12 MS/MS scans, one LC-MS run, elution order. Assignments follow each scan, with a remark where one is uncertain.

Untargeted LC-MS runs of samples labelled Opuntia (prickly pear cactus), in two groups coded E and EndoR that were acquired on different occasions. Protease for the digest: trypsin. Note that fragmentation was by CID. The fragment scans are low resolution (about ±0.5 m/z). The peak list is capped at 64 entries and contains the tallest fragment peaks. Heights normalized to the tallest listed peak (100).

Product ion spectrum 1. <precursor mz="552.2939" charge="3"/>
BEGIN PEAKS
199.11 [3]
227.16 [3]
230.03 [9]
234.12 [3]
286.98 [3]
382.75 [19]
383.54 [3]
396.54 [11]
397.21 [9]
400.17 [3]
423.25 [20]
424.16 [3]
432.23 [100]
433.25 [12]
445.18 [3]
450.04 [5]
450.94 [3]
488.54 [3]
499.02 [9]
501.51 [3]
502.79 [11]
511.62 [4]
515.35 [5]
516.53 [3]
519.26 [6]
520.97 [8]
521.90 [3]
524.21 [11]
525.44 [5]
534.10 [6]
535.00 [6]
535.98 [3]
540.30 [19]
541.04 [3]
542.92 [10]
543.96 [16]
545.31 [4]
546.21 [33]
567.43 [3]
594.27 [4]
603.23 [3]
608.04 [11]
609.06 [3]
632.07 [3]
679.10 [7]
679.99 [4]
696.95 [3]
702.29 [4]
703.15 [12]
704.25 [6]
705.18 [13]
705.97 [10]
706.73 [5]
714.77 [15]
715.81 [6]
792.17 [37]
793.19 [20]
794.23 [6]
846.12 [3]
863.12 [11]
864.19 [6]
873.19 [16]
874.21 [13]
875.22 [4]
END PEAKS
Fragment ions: 396.54 b(7)++; 432.23 y(9)++; 445.18 b(8)++; 450.04 y(4)+; 520.97 y(5)+; 521.90 y(5)+ iso1; 524.21 b(10)++; 545.31 y(11)++; 546.21 parent-H2O+++; 603.23 b(12)++; 608.04 y(6)+; 609.06 y(6)+ iso1; 714.77 y(14)++; 792.17 b(7)+; 793.19 b(7)+ iso1; 863.12 y(9)+; 864.19 y(9)+ iso1
Ranked matches:
* LLDSHLLPSASASESK [0.99]
Calculated mass: 1653.8574 Da | Error: +1.5 ppm | Cleavages seen: 7 of 15 | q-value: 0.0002 | Residues the ladder does not order: D3-H5, S9-A10, S13-K16

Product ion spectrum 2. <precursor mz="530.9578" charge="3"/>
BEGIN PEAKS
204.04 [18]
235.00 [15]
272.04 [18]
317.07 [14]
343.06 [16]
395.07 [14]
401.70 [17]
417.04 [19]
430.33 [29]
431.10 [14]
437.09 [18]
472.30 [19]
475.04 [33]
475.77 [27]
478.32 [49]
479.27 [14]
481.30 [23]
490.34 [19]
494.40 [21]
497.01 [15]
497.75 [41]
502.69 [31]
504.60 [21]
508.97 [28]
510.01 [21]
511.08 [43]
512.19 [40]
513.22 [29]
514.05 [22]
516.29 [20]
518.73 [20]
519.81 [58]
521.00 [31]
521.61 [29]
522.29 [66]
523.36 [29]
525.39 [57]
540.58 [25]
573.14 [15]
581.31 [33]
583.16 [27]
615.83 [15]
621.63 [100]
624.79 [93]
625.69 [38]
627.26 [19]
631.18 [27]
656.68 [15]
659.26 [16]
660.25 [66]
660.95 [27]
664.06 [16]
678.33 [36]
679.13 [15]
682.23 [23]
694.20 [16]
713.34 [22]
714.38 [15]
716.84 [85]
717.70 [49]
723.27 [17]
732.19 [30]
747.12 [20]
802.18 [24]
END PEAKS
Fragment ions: 204.04 y(2)+; 272.04 b(3)+; 317.07 y(3)+; 343.06 b(4)+; 401.70 y(8)++; 430.33 y(4)+ or b(5)+; 475.04 y(9)++; 581.31 y(11)++ or b(12)++; 624.79 y(12)++; 660.25 y(13)++; 716.84 y(14)++
Ranked matches:
* SALASVIM(+15.99)GM(+15.99)APILGK [0.99]
Calculated mass: 1589.8521 Da | Error: -0.3 ppm | Cleavages seen: 7 of 15 | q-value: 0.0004 | Residues the ladder does not order: S1-A2, S5-I7, G9-I13, G15-K16

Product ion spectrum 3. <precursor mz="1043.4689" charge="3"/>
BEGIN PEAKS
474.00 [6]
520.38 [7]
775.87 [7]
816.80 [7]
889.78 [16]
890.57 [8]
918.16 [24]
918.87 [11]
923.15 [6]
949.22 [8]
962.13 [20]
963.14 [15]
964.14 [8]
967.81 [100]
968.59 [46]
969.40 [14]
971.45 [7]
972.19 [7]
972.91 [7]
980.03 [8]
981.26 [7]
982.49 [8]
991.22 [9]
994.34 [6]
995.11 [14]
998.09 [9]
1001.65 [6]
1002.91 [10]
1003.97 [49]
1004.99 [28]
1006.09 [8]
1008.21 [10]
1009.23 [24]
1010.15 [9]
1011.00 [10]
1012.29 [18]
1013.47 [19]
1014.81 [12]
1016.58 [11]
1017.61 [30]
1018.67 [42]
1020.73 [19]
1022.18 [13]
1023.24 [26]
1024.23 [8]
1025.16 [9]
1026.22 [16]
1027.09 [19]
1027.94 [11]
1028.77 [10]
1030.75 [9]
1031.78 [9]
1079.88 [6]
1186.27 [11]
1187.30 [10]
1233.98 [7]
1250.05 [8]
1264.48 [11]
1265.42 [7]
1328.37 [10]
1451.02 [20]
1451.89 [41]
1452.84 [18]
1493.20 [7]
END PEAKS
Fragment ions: 520.38 y(9)++; 967.81 y(24)+++; 972.19 b(16)++; 1328.37 b(22)++; 1451.02 y(24)++
Ranked matches:
* NLPSYC(+57.02)TDHM(+15.99)DPTSC(+57.02)FFPQNLINNVK [0.60]

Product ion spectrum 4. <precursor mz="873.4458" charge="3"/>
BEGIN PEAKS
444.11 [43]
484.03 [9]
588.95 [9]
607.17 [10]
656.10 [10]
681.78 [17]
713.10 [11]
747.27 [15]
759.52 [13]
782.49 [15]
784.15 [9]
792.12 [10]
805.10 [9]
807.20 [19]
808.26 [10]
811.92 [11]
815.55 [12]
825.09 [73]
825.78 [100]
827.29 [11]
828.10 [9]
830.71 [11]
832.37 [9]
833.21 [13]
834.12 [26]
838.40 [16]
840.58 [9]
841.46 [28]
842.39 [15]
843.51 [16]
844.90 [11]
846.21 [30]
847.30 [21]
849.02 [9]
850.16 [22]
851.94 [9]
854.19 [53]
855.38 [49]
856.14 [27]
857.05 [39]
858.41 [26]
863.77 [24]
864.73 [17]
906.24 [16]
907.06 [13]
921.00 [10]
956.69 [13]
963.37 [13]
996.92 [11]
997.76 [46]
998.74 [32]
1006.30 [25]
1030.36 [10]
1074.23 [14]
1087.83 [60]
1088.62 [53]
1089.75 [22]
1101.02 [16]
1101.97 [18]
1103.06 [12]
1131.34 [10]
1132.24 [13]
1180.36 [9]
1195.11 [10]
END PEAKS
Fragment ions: 444.11 y(4)+; 607.17 y(5)+; 656.10 b(13)++; 759.52 y(14)++; 807.20 y(7)+; 808.26 y(7)+ iso1; 857.05 b(17)++; 906.24 y(8)+ or b(18)++; 956.69 b(19)++; 963.37 y(9)+; 1006.30 b(20)++; 1030.36 b(10)+; 1087.83 b(21)++; 1180.36 b(12)-H2O+ or b(23)++
Ranked matches:
* IPEGM(+15.99)ASEQAAPLLC(+57.02)AGVTVYSPLK [0.90]
Calculated mass: 2617.3132 Da | Error: +0.9 ppm | Cleavages seen: 9 of 24 | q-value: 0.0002 | Residues the ladder does not order: I1-A10, P12-L13, L14-A16, S22-K25

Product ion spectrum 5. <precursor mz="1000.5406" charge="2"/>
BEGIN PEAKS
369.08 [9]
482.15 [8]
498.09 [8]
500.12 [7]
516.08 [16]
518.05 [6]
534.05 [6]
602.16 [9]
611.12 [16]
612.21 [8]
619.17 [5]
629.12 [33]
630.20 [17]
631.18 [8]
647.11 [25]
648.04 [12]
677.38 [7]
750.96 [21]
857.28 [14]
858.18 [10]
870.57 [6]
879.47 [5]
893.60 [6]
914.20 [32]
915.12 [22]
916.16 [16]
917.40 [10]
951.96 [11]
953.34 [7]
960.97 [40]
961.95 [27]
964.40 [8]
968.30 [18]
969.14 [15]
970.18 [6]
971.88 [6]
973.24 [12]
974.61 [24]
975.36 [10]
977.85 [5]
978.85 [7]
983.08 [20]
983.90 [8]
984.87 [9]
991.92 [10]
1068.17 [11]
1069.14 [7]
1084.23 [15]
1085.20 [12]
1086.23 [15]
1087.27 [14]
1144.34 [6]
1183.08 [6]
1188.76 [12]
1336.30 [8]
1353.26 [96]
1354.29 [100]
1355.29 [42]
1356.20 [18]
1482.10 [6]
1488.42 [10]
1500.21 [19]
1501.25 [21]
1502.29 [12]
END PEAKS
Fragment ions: 369.08 b(4)-H2O+; 482.15 b(5)-H2O+; 500.12 b(5)+; 518.05 y(5)+; 619.17 a(6)+; 629.12 b(6)-H2O+ or y(13)++; 647.11 b(6)+; 648.04 b(6)+ iso1; 677.38 y(14)++; 750.96 y(15)++; 857.28 y(8)+; 914.20 y(9)+; 915.12 y(9)+ iso1; 973.24 b(10)+; 1068.17 b(11)-H2O+; 1069.14 b(11)-H2O+ iso1; 1084.23 y(11)+; 1085.20 y(11)+ iso1; 1086.23 b(11)+; 1336.30 y(14)-NH3+; 1353.26 y(14)+; 1354.29 y(14)+ iso1
Ranked matches:
* ITATLFPGDGIGPEIANSVK [0.99]
Calculated mass: 1999.0626 Da | Error: +2.0 ppm | Cleavages seen: 7 of 19 | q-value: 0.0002 | Residues the ladder does not order: I1-L5, P7-D9, P13-I15, A16-K20

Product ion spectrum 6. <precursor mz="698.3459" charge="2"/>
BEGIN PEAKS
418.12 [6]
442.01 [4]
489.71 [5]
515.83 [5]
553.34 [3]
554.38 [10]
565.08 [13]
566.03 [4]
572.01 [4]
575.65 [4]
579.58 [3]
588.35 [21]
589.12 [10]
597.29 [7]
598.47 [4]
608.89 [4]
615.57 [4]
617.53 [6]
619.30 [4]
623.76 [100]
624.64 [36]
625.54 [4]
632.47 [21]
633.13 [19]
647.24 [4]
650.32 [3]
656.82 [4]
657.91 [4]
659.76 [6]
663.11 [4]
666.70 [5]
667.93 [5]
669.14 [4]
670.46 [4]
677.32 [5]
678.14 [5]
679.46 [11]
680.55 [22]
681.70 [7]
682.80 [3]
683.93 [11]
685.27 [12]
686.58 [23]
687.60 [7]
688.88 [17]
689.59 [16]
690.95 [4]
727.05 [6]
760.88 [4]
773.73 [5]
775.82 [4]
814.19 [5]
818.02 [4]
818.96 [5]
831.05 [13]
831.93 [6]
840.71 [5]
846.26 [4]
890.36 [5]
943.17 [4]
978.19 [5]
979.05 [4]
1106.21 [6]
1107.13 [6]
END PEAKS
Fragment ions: 418.12 y(4)+; 442.01 b(4)+; 565.08 y(5)+; 566.03 y(5)+ iso1; 814.19 b(7)-NH3+; 831.05 b(7)+; 831.93 b(7)+ iso1; 978.19 b(8)+; 979.05 b(8)+ iso1; 1106.21 b(9)+
Ranked matches:
* QELAEM(+15.99)IFQSAL [0.90]
Calculated mass: 1394.6752 Da | Error: +1.5 ppm | Cleavages seen: 4 of 11 | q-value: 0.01 | Residues the ladder does not order: Q1-A4, E5-I7, S10-L12

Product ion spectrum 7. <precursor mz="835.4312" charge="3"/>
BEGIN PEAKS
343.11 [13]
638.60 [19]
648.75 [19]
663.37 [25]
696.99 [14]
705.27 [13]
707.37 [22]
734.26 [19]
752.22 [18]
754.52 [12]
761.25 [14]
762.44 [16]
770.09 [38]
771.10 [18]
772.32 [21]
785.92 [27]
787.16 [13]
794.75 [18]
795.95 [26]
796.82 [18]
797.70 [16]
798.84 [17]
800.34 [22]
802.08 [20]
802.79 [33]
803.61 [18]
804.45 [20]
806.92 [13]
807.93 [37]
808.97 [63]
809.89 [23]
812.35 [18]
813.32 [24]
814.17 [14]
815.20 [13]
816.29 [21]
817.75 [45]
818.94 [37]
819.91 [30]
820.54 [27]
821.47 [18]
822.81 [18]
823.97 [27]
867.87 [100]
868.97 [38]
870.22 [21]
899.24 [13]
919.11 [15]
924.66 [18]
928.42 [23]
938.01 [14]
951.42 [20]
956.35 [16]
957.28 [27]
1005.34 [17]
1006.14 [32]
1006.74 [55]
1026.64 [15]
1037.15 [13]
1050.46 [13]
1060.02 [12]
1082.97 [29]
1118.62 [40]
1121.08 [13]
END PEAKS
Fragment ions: 807.93 b(17)++; 867.87 y(16)++; 924.66 y(17)++ or b(11)+; 1005.34 y(9)+; 1118.62 y(10)+
Ranked matches:
* AVGGSLTALPGISDM(+15.99)IDDTVDTIVK [0.85]
Calculated mass: 2503.2727 Da | Error: -0.4 ppm | Cleavages seen: 4 of 24 | Residues the ladder does not order: A1-L9, P10-M15, D18-K25

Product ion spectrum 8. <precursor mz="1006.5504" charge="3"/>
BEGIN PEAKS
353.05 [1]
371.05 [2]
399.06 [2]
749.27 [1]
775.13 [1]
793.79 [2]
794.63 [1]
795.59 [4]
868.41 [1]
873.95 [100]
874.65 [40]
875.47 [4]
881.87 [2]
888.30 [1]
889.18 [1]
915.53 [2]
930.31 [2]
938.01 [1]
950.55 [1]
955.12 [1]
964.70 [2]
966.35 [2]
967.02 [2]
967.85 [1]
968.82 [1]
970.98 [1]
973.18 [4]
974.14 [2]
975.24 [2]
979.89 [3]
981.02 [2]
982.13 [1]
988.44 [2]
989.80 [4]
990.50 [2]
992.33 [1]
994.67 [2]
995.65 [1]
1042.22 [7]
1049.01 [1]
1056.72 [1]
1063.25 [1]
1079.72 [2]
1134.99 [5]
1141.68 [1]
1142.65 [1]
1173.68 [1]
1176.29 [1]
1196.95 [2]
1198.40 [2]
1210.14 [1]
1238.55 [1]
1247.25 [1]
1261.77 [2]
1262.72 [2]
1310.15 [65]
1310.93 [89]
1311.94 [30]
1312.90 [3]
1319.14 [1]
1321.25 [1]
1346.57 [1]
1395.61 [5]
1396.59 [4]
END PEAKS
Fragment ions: 399.06 b(4)+; 873.95 y(27)+++; 1134.99 y(23)++; 1262.72 b(27)-H2O++; 1310.15 y(27)++; 1395.61 y(29)++
Ranked matches:
* EVGLPPGVLNILTGLGPEAGAPLAAHPDVDK [0.60]

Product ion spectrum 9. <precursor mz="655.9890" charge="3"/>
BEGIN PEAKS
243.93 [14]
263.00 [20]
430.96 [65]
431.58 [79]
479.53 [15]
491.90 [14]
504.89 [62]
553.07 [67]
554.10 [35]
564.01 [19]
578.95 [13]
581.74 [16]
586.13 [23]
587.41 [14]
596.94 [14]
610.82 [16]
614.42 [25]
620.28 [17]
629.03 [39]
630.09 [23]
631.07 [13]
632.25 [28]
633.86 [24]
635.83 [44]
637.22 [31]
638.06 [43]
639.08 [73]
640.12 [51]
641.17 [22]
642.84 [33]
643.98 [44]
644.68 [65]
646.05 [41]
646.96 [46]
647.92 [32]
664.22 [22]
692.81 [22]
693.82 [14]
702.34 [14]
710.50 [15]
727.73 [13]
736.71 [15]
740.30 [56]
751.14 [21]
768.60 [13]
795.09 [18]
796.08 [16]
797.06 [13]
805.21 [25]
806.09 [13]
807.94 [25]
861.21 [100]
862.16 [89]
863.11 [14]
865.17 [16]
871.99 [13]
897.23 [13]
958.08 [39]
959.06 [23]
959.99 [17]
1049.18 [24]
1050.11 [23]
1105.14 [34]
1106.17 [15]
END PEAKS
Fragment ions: 243.93 b(2)+; 430.96 y(7)++; 479.53 b(8)++; 504.89 y(8)++; 553.07 b(9)++; 564.01 y(4)+; 586.13 y(9)++; 795.09 b(7)+; 805.21 y(13)++; 861.21 y(7)+; 958.08 b(8)+; 959.06 b(8)+ iso1; 1105.14 b(9)+; 1106.17 b(9)+ iso1
Ranked matches:
* DQIGSFFYFPSINFQR [0.45]
* DQIGSFFYFPSLNFQR [0.45]
The sequence fits with Ile and with Leu.

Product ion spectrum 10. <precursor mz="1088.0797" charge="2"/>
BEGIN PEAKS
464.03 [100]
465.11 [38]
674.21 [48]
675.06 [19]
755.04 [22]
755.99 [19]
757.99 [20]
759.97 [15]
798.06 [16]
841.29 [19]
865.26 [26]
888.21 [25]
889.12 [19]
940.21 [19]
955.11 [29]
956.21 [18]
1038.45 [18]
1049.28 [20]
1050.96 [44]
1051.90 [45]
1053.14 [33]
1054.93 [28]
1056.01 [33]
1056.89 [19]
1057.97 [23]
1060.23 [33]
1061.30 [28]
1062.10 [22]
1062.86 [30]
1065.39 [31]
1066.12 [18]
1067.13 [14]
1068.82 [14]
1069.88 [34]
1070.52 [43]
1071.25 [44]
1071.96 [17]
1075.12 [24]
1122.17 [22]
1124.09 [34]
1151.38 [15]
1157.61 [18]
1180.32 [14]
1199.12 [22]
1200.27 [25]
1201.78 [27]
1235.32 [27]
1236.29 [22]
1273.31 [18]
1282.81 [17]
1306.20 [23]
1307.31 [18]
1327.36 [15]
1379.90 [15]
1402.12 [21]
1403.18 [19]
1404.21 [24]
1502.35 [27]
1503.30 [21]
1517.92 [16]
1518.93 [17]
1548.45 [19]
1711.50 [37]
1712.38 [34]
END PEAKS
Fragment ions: 464.03 y(4)+; 465.11 y(4)+ iso1; 674.21 y(6)+; 675.06 y(6)+ iso1; 841.29 a(8)+; 888.21 y(8)+; 940.21 b(9)+; 1122.17 y(10)+; 1235.32 y(11)+; 1236.29 y(11)+ iso1; 1711.50 b(16)+; 1712.38 b(16)+ iso1
Ranked matches:
* WVGGEVIQALAYDVPIPGYK [0.90]
Calculated mass: 2174.1412 Da | Error: +1.7 ppm | Cleavages seen: 5 of 19 | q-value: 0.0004 | Residues the ladder does not order: W1-A9, A11-Y12, D13-V14, P15-I16, P17-K20

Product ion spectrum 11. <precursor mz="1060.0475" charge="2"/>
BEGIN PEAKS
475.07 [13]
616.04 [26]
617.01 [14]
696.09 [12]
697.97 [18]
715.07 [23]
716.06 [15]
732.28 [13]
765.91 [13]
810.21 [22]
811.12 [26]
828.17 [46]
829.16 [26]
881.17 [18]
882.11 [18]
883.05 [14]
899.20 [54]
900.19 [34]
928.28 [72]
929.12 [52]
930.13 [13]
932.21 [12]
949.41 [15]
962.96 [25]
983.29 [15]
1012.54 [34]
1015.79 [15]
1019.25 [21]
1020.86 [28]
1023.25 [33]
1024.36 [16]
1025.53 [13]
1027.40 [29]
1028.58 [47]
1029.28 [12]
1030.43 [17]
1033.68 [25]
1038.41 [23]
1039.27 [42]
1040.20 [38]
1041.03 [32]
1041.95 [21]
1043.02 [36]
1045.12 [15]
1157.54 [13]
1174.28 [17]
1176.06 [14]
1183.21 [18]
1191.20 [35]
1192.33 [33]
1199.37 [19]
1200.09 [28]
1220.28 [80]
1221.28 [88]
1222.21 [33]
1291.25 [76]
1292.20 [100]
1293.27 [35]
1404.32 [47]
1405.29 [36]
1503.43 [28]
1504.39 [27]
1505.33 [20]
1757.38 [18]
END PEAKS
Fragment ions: 475.07 y(5)+; 616.04 b(5)+; 617.01 b(5)+ iso1; 697.97 b(6)-NH3+; 715.07 b(6)+; 732.28 y(7)+; 810.21 b(7)-H2O+; 811.12 b(7)-NH3+; 828.17 b(7)+; 829.16 b(7)+ iso1; 881.17 b(8)-H2O+; 882.11 b(8)-NH3+; 899.20 b(8)+; 900.19 b(8)+ iso1; 928.28 y(9)+; 929.12 y(9)+ iso1; 1045.12 b(9)-NH3+; 1174.28 b(10)-NH3+; 1191.20 b(10)+; 1192.33 b(10)+ iso1; 1220.28 y(11)+; 1291.25 y(12)+; 1404.32 y(13)+; 1405.29 y(13)+ iso1; 1503.43 y(14)+; 1504.39 y(14)+ iso1
Ranked matches:
* DWTNVVIAYEPVWAIGTGK [0.75]
* DWTNVVLAYEPVWAIGTGK [0.10]
The sequence fits with Ile and with Leu.

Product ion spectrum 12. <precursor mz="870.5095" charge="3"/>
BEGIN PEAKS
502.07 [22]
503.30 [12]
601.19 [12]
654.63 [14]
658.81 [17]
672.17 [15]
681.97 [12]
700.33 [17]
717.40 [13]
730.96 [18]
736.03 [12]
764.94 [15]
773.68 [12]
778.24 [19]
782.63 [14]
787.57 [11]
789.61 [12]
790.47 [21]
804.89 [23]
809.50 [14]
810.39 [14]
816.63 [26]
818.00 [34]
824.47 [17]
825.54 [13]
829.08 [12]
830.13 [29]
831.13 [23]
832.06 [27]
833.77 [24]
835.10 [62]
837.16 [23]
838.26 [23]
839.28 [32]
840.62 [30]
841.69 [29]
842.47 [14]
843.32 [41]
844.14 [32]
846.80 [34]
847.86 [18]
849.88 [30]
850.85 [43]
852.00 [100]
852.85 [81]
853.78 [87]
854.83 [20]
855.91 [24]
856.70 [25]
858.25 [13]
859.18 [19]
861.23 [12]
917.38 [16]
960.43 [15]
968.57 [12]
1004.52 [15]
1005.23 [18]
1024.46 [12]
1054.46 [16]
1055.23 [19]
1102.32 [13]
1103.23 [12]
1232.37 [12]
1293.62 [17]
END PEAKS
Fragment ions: 658.81 y(13)++; 764.94 y(15)++; 846.80 b(17)++; 917.38 y(9)+; 1005.23 b(21)++; 1232.37 b(25)++
Ranked matches:
* AAILDTALLQALVLTGQSSAAVELLK [0.90]
Calculated mass: 2608.5051 Da | Error: +0.6 ppm | Cleavages seen: 5 of 25 | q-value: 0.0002 | Residues the ladder does not order: A1-A11, L12-V13, L14-Q17, S18-A21, V22-L25